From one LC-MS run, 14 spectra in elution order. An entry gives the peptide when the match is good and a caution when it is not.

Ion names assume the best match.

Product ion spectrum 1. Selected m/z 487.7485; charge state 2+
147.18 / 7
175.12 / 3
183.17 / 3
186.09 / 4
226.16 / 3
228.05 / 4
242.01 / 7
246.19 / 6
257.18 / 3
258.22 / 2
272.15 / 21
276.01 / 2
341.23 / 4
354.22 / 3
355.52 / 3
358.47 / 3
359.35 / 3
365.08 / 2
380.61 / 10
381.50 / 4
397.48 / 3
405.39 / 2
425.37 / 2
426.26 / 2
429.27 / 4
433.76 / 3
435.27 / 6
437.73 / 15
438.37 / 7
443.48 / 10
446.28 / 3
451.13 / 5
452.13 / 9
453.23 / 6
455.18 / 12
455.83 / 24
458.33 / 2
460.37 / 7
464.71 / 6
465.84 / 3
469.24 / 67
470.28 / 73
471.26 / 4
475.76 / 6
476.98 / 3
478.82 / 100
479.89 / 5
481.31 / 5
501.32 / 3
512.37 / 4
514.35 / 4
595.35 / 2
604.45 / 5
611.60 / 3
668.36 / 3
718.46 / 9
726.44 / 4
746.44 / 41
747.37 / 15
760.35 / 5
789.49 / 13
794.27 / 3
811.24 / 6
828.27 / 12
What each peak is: none
Sequence: unknown
Observed mass: 973.482 Da

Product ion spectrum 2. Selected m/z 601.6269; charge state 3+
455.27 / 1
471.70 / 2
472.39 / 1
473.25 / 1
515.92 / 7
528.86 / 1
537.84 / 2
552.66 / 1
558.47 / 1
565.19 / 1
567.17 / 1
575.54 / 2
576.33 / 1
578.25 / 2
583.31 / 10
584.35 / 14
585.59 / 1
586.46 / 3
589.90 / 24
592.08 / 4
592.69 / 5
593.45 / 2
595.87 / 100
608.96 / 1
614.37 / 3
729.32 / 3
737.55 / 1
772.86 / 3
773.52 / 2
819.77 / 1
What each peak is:
ion	m/z
b(10)-H2O^2	586.46
y(6)	614.37
y(7)	729.32
y(14)^2	772.86
Sequence: EEAKEEKTEDAAPVEK (strong)
Chemical formula: C75H123N19O32; Calculated monoisotopic mass: 1801.8582 Da; Precursor mass error: +0.4 ppm; Intensity explained: 6%; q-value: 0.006; Protein match: Multiple sugar transport system substrate-binding protein (SAMN02745229_01938, A0A1M5Z3V3); Observed mass: 1801.859 Da

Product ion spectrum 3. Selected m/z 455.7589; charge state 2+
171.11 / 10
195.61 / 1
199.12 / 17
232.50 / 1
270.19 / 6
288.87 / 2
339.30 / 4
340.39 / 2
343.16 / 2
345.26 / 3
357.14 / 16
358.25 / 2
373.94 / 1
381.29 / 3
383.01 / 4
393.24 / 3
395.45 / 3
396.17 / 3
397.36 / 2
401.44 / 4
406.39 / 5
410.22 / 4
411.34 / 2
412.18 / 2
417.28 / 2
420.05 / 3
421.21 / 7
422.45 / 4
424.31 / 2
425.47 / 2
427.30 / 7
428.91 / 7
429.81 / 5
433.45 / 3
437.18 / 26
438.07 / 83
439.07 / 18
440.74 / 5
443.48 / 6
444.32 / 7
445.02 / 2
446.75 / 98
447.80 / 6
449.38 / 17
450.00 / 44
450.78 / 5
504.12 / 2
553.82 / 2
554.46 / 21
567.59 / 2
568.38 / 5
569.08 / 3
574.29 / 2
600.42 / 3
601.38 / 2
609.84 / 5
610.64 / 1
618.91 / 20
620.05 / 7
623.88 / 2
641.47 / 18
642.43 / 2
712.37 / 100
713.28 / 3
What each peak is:
ion	m/z
a(2)	171.11
b(2)	199.12
b(3)	270.19
b(4)-H2O	339.30
y(3)	343.16
b(4)	357.14
b(4) M+1	358.25
precursor-H2O^2	446.75
y(5)	554.46
b(6)	568.38
y(6)	641.47
y(6) M+1	642.43
y(7)	712.37
y(7) M+1	713.28
Sequence: VVASPNPAR (moderate)
Observed mass: 909.503 Da

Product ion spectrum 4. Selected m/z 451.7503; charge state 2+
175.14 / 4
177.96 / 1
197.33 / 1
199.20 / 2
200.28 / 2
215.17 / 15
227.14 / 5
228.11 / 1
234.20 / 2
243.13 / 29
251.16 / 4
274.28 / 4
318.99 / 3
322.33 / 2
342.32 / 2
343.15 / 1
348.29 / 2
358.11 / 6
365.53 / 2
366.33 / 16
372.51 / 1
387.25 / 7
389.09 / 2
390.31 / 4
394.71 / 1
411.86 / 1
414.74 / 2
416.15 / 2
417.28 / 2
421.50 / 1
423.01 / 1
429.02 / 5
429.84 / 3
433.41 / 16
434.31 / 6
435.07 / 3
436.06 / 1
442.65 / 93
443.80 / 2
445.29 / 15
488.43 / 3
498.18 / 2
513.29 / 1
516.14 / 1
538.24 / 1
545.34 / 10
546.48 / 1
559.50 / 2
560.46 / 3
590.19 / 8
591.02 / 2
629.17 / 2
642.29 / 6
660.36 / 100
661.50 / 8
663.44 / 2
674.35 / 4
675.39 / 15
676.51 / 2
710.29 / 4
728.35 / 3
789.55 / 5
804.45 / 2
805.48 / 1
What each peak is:
ion	m/z
y(1)	175.14
a(2)	215.17
b(2)	243.13
y(2)	274.28
b(3)	358.11
y(3)	387.25
precursor-H2O^2	442.65
y(4)	488.43
y(5)	545.34
y(5) M+1	546.48
y(6)-H2O	642.29
y(6)	660.36
y(6) M+1	661.50
b(7)-H2O	710.29
b(7)	728.35
y(7)	789.55
Sequence: LEDGTLVR (very strong)
Chemical formula: C38H67N11O14; Calculated monoisotopic mass: 901.4869 Da; Precursor mass error: -0.9 ppm; Intensity explained: 64%; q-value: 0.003; Protein match: DUF3298 domain-containing protein (SAMN02745229_00497, A0A1M5T6U7); Observed mass: 901.486 Da

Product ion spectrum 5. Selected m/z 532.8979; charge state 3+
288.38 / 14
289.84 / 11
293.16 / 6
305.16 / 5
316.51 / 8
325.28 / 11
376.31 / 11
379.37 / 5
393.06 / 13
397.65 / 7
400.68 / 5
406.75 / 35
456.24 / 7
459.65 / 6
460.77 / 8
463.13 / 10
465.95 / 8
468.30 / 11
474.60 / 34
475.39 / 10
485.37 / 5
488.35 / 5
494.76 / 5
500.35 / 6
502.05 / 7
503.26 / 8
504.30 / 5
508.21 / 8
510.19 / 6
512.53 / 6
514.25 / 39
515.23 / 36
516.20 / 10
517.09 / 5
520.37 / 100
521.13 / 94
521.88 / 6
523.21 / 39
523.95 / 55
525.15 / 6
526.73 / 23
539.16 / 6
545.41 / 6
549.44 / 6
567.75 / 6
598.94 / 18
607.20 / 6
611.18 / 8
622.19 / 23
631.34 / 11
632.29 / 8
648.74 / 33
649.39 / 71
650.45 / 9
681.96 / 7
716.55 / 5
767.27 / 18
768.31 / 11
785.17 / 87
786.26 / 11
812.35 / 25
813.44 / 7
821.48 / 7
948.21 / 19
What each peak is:
ion	m/z
y(6)^2	325.28
y(3)	376.31
b(7)^2	393.06
y(7)^2	406.75
y(4)	463.13
b(8)^2	474.60
y(8)^2	488.35
y(5)-NH3	503.26
b(5)	508.21
y(5)	520.37
b(9)^2	539.16
y(9)^2	545.41
b(10)^2	567.75
b(11)^2	611.18
b(6)	622.19
y(6)-H2O	631.34
y(6)	649.39
y(6) M+1	650.45
y(12)^2	681.96
b(7)-H2O	767.27
b(7)-H2O M+1	768.31
b(7)	785.17
b(7) M+1	786.26
y(7)	812.35
y(7) M+1	813.44
b(8)	948.21
Sequence: FSDGTNYYEGSTQK (very strong)
Chemical formula: C69H97N17O27; Calculated monoisotopic mass: 1595.6740 Da; Precursor mass error: -1.3 ppm; Intensity explained: 51%; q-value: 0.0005; Protein match: Fibro-slime domain-containing protein/pilin isopeptide linkage domain-containing protein (SAMN02745229_03512, A0A1M6DG74); Observed mass: 1595.672 Da

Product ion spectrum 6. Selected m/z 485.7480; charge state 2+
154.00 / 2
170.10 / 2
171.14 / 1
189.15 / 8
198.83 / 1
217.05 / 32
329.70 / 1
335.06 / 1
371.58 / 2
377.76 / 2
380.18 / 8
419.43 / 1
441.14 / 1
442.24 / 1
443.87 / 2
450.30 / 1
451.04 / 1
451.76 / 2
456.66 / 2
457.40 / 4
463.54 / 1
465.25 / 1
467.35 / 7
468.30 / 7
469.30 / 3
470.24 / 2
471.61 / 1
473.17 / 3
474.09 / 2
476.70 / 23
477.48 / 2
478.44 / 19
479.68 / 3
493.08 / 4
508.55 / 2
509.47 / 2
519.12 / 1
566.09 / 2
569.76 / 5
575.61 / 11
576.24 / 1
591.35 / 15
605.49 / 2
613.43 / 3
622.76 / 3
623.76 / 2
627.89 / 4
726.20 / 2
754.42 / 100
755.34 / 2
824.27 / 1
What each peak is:
ion	m/z
a(2)	189.15
b(2)	217.05
b(3)	380.18
precursor-H2O^2	476.70
y(4)	478.44
b(4)	493.08
y(5)	591.35
y(6)	754.42
y(6) M+1	755.34
Sequence: SEYLPAYK (moderate)
Observed mass: 969.481 Da

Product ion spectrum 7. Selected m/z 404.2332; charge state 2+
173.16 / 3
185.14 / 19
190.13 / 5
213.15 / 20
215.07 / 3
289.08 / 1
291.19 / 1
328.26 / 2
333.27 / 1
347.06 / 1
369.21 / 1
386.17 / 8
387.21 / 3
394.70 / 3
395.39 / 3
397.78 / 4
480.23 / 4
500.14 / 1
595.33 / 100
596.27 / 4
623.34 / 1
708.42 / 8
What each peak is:
ion	m/z
a(2)	185.14
b(2)	213.15
b(3)	328.26
y(3)	333.27
precursor-H2O^2	395.39
y(4)	480.23
y(5)	595.33
y(5) M+1	596.27
y(6)	708.42
Sequence: VIDFVSK (moderate)
Observed mass: 806.452 Da

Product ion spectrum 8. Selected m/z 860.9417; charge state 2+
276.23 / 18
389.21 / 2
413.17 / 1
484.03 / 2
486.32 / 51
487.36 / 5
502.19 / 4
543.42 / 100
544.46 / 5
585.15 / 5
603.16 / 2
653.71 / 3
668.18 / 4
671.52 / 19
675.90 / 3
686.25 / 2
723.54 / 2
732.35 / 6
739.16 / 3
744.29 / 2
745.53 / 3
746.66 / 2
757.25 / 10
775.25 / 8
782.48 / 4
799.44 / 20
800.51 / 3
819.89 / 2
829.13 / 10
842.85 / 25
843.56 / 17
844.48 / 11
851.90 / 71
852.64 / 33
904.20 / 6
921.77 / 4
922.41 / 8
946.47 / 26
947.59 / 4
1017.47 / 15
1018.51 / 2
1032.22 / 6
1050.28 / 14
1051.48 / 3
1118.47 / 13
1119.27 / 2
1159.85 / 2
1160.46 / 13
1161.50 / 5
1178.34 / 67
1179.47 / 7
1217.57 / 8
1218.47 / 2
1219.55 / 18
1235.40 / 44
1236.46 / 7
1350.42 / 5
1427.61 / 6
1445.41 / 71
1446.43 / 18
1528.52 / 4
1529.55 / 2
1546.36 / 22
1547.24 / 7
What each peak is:
ion	m/z
y(2)	276.23
y(3)	389.21
y(4)	486.32
y(4) M+1	487.36
b(5)	502.19
y(5)	543.42
y(5) M+1	544.46
b(6)-H2O	585.15
b(6)	603.16
y(6)	671.52
y(12)^2	675.90
b(7)-H2O	686.25
y(13)^2	732.35
b(8)-H2O	757.25
b(8)	775.25
y(7)	799.44
y(7) M+1	800.51
precursor-H2O^2	851.90
b(9)-H2O	904.20
b(9)	922.41
y(8)	946.47
y(8) M+1	947.59
y(9)	1017.47
y(9) M+1	1018.51
b(10)	1050.28
y(10)	1118.47
b(11)-H2O	1160.46
b(11)	1178.34
b(11) M+1	1179.47
b(12)-H2O	1217.57
y(11)	1219.55
b(12)	1235.40
b(12) M+1	1236.46
y(12)	1350.42
b(14)-H2O	1427.61
b(14)	1445.41
b(14) M+1	1446.43
b(15)-H2O	1528.52
Sequence: ASVLMTTAM(+15.99)QQGPITR (very strong)
Chemical formula: C71H125N21O24S2; Calculated monoisotopic mass: 1719.8648 Da; Precursor mass error: +2.4 ppm; Intensity explained: 79%; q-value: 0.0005; Protein match: DUF3160 domain-containing protein (SAMN02745229_03167, A0A1M6BJ46); Observed mass: 1719.869 Da

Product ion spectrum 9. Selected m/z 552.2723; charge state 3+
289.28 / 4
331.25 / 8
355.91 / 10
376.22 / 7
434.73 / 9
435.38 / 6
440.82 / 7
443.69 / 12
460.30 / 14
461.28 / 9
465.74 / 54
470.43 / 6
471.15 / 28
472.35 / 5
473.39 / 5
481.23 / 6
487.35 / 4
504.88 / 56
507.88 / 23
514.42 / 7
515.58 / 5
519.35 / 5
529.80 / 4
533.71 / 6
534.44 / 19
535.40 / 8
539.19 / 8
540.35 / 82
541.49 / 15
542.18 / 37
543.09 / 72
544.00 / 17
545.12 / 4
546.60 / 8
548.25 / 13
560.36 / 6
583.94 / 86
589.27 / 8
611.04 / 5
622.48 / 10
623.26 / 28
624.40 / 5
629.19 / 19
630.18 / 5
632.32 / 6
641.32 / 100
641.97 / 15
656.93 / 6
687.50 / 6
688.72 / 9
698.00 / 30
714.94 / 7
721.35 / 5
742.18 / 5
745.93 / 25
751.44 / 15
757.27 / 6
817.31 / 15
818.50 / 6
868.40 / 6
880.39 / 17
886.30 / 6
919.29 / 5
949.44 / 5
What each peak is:
ion	m/z
y(3)	331.25
y(7)^2	440.82
b(8)-H2O^2	443.69
y(4)	460.30
y(12)^3	465.74
b(4)-H2O	471.15
y(8)^2	504.88
b(9)-H2O^2	507.88
b(5)-H2O	542.18
y(9)^2	548.25
b(5)	560.36
y(10)^2	583.94
b(10)-H2O^2	589.27
y(5)	623.26
y(5) M+1	624.40
b(6)-H2O	629.19
b(6)-H2O M+1	630.18
y(11)^2	641.32
y(12)^2	698.00
b(13)-H2O^2	745.93
y(6)	751.44
y(7)	880.39
Sequence: EMLDASKEQYEALK (very strong)
Chemical formula: C71H115N17O26S; Calculated monoisotopic mass: 1653.7920 Da; Precursor mass error: +1.9 ppm; Intensity explained: 57%; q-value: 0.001; Protein match: DUF3160 domain-containing protein (SAMN02745229_03167, A0A1M6BJ46); Observed mass: 1653.795 Da

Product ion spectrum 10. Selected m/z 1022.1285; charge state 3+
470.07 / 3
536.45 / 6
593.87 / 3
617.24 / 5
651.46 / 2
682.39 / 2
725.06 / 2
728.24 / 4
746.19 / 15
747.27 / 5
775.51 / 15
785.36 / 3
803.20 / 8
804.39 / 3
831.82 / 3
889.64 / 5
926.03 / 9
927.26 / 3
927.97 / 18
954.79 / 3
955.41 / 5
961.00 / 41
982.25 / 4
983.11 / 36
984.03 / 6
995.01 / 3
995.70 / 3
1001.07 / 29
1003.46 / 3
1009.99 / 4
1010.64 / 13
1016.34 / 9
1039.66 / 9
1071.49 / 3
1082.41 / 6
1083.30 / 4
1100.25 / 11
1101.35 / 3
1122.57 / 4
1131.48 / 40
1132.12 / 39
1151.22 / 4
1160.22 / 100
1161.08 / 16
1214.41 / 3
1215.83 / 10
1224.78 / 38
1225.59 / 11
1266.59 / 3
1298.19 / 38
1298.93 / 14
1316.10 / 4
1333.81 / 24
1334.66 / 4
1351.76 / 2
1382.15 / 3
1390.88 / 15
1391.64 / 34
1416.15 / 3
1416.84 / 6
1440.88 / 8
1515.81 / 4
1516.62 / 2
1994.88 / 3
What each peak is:
ion	m/z
b(5)	470.07
y(12)^2	593.87
b(6)	617.24
b(7)-H2O	728.24
b(7)	746.19
b(7) M+1	747.27
y(15)^2	775.51
b(8)	803.20
b(8) M+1	804.39
y(16)^2	831.82
y(18)^2	926.03
y(27)^3	927.97
y(28)^3	961.00
y(19)^2	983.11
precursor-H2O^3	1016.34
y(20)^2	1039.66
y(11)	1071.49
b(11)-H2O	1082.41
b(11)-H2O M+1	1083.30
b(11)	1100.25
b(11) M+1	1101.35
y(22)-H2O^2	1122.57
y(22)^2	1131.48
y(23)^2	1160.22
b(12)	1214.41
y(24)-H2O^2 or y(24)-NH3^2	1215.83
y(24)^2	1224.78
b(25)^2	1266.59
y(25)^2	1298.19
b(26)^2	1316.10
y(26)^2	1333.81
b(27)^2	1351.76
y(27)-H2O^2	1382.15
y(27)^2	1390.88
b(28)^2	1416.15
y(28)^2	1440.88
b(15)	1515.81
b(15) M+1	1516.62
Sequence: ALVDAM(+15.99)EGPSINSTITM(+15.99)DDGGATDHVAESK (very strong)
Chemical formula: C124H202N34O52S2; Calculated monoisotopic mass: 3063.3649 Da; Precursor mass error: -0.4 ppm; Intensity explained: 69%; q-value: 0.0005; Protein match: DUF3160 domain-containing protein (SAMN02745229_03167, A0A1M6BJ46); Observed mass: 3063.364 Da

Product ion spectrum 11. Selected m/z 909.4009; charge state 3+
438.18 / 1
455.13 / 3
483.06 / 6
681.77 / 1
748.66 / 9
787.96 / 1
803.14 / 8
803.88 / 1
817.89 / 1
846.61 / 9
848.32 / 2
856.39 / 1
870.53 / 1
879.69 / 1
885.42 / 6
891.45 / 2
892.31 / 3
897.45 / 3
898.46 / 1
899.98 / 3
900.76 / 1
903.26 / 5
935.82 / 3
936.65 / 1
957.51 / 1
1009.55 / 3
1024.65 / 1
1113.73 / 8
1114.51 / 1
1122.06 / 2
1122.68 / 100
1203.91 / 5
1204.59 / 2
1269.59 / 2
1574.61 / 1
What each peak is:
ion	m/z
a(4)	455.13
b(4)	483.06
y(20)^3	748.66
y(21)^3	803.14
y(16)^2	885.42
y(17)^2	935.82
b(8)	957.51
y(18)^2	1009.55
y(20)-H2O^2	1113.73
y(20)^2	1122.68
Sequence: STMYPEFTGNNWGLEEDIDHGSAR (strong)
Chemical formula: C117H168N32O42S; Calculated monoisotopic mass: 2725.1715 Da; Precursor mass error: +3.4 ppm; Intensity explained: 73%; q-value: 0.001; Protein match: Alpha-D-xyloside xylohydrolase (SAMN02745229_02850, A0A1M5ZZU1); Observed mass: 2725.181 Da

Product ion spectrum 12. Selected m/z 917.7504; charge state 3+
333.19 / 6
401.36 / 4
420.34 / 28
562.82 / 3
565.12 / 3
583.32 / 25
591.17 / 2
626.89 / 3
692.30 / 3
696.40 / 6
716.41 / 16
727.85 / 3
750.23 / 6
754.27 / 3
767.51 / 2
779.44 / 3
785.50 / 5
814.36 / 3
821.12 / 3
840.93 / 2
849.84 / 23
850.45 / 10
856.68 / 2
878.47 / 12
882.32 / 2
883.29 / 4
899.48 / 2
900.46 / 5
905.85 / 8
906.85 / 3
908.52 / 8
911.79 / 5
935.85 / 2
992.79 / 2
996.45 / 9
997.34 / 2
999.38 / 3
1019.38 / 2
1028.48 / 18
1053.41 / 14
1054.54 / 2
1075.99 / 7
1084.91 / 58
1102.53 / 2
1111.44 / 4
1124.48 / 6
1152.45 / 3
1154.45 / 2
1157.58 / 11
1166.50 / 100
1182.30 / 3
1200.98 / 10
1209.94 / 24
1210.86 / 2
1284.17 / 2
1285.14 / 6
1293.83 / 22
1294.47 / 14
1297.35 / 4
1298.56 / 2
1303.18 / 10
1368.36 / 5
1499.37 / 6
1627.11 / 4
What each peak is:
ion	m/z
y(2)	333.19
y(3)	420.34
y(10)^2	562.82
y(4)	583.32
y(11)^2	626.89
y(12)^2	692.30
y(5)	696.40
y(13)^2	727.85
b(7)	754.27
y(14)^2	785.50
b(15)^2	814.36
y(15)^2	821.12
b(16)^2	849.84
y(16)^2 or b(17)^2	878.47
b(8)	883.29
precursor-H2O^3	911.79
y(8) or b(9)	996.45
y(18)^2	999.38
b(20)-H2O^2	1019.38
b(20)^2	1028.48
y(9)	1053.41
y(9) M+1	1054.54
b(21)-H2O^2	1075.99
b(21)^2	1084.91
b(10)	1111.44
y(10)	1124.48
b(22)-H2O^2	1157.58
b(22)^2	1166.50
b(23)-H2O^2	1200.98
b(23)^2	1209.94
y(23)^2	1284.17
b(24)-H2O^2 or b(24)-NH3^2	1294.47
b(24)^2	1303.18
Sequence: LADGSFYELDADAMQAGNDALYSWK (very strong)
Chemical formula: C122H175N29O42S; Calculated monoisotopic mass: 2750.2170 Da; Precursor mass error: +4.5 ppm; Intensity explained: 75%; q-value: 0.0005; Protein match: Leucyl aminopeptidase (Aminopeptidase T) (SAMN02745229_00281, A0A1M5QEV9); Observed mass: 2750.229 Da

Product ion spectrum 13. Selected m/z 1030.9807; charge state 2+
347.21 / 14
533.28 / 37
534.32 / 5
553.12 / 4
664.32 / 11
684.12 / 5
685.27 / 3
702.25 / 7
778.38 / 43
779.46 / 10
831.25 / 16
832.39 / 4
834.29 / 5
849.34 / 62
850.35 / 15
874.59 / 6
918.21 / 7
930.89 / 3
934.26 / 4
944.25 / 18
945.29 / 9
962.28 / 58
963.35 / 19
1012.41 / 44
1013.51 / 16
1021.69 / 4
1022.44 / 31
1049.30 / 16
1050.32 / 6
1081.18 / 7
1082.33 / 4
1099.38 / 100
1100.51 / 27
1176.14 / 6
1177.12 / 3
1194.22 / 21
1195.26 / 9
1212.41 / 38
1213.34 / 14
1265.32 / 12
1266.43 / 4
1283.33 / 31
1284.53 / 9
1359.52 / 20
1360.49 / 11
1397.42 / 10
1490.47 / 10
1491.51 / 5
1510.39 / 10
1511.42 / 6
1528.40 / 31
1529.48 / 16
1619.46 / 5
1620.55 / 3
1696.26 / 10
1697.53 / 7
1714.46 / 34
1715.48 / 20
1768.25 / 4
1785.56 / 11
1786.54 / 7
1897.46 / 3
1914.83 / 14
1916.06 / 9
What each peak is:
ion	m/z
y(3)	347.21
y(4)	533.28
y(4) M+1	534.32
b(5)-H2O	553.12
y(5)	664.32
b(6)-H2O	684.12
b(6)	702.25
y(6)	778.38
y(6) M+1	779.46
b(7)-H2O or y(7)-H2O	831.25
y(7) or b(7)	849.34
y(14)^2	874.59
y(15)^2	930.89
a(8)	934.26
b(8)-H2O	944.25
b(8)	962.28
b(8) M+1	963.35
y(8)	1012.41
y(8) M+1	1013.51
b(9)	1049.30
b(9) M+1	1050.32
y(9)-H2O	1081.18
y(9)	1099.38
y(9) M+1	1100.51
y(10) or b(10)	1212.41
b(11)-H2O	1265.32
b(11)	1283.33
b(11) M+1	1284.53
y(11)	1359.52
y(11) M+1	1360.49
b(12)	1397.42
y(12)	1490.47
y(12) M+1	1491.51
b(13)-H2O	1510.39
b(13)	1528.40
b(13) M+1	1529.48
y(13)	1619.46
y(13) M+1	1620.55
b(14)-NH3	1697.53
b(14)	1714.46
b(14) M+1	1715.48
b(15)	1785.56
b(15) M+1	1786.54
b(16) or y(16)-NH3	1914.83
Sequence: EALQEMFISYANMWAEK (very strong)
Chemical formula: C93H137N21O28S2; Calculated monoisotopic mass: 2059.9383 Da; Precursor mass error: +4.1 ppm; Intensity explained: 83%; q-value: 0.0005; Protein match: Putative endopeptidase (SAMN02745229_03745, A0A1M6EM26); Observed mass: 2059.947 Da

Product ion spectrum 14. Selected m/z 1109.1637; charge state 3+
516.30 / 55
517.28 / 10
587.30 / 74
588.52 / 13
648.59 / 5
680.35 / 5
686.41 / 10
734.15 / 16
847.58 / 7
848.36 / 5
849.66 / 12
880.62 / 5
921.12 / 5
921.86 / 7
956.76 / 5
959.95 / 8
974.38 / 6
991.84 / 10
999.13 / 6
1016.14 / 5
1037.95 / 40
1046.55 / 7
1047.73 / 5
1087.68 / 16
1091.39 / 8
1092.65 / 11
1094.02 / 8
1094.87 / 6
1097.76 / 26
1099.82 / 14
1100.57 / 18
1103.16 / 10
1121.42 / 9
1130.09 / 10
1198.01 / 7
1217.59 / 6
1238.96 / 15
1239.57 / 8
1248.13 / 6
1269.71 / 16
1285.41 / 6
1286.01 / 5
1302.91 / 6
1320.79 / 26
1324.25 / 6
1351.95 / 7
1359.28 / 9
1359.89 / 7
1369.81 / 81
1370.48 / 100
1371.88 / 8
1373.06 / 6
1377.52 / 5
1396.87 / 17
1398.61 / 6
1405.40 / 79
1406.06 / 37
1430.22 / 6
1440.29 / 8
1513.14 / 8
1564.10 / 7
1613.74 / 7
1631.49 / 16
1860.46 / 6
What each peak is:
ion	m/z
y(4)	516.30
y(4) M+1	517.28
y(5)	587.30
y(6)	686.41
y(13)^2	734.15
y(7)	849.66
b(10)	974.38
b(20)^2	1087.68
y(19)-H2O^2	1094.02
y(19)^2	1103.16
b(11)	1121.42
b(23)^2	1238.96
y(22)^2	1269.71
b(24)^2	1320.79
b(25)^2	1370.48
b(26)-H2O^2	1396.87
b(26)^2	1405.40
Sequence: VNAVVSSMDAFYEAFDIQEGDGMYVAPEDR (strong)
Chemical formula: C145H213N35O51S2; Calculated monoisotopic mass: 3324.4591 Da; Precursor mass error: +3.1 ppm; Intensity explained: 49%; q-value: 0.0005; Protein match: Putative endopeptidase (SAMN02745229_03745, A0A1M6EM26); Observed mass: 3324.469 Da

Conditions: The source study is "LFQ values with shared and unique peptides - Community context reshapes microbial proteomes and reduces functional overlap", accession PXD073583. Cell pellets sonicated, proteins separated by SDS-PAGE with in-gel digestion, or S-Trap plus basic pH reversed-phase fractionation for pairwise pellets; supernatants enriched with StrataClean beads then gel. C18 nanoLC, CID data-dependent MS/MS on LTQ Orbitrap, Velos Pro or Elite. Conditions of this sample: medium: YCFA medium. Enzyme: trypsin. Fragmentation method: CID. Fragments were measured at unit resolution, so match them within 0.5 m/z.